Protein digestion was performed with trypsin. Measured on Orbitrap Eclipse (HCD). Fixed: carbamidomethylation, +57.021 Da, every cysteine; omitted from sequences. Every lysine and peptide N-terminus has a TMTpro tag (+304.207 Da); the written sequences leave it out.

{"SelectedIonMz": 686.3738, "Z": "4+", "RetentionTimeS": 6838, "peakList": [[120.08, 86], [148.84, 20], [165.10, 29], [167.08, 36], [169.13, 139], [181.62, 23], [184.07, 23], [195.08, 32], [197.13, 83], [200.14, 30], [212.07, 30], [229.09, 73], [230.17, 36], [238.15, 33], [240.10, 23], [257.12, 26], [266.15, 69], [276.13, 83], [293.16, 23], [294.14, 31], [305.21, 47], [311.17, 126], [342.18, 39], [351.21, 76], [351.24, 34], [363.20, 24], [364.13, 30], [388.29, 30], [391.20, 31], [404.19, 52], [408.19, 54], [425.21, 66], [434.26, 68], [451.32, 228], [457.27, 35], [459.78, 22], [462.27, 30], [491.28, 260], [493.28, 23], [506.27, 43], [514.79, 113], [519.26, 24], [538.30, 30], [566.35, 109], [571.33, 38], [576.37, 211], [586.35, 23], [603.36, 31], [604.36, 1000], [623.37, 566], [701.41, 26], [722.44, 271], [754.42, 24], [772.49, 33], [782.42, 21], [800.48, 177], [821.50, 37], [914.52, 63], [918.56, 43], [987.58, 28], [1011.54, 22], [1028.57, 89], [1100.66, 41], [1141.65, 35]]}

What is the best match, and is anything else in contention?
EGLPVNNIFQQIS(ph)PVVGDK - 0.99

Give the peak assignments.
y1 at 451.32, y2 at 566.35, y3 at 623.37, y4 at 722.44, y5 at 821.50, y6 at 918.56, y6++ at 459.78, b1 at 434.26, b2 at 491.28, b3 at 604.36, b4 at 701.41, b5 at 800.48, b6 at 914.52, b7 at 1028.57, b8 at 1141.65, y7-H3PO4 at 987.58, y8-H3PO4 at 1100.66, b3-H2O at 586.35, b7-NH3 at 1011.54, a3 at 576.37, a5 at 772.49, internal PV-CO at 169.13, internal PV at 197.13, internal NN at 229.09, internal QQ at 257.12, internal FQ at 276.13, internal PVN at 311.17, internal NNI at 342.18, internal S(ph)PV at 364.13, internal FQQ at 404.19, internal PVNN at 425.21, internal PVNNI at 538.30, imm(F) at 120.08, whole tag at 305.21

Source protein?
Mediator of RNA polymerase II transcription subunit 16 (MED16, Q9Y2X0), residues 314 to 332.

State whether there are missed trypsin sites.
Missed sites: 0.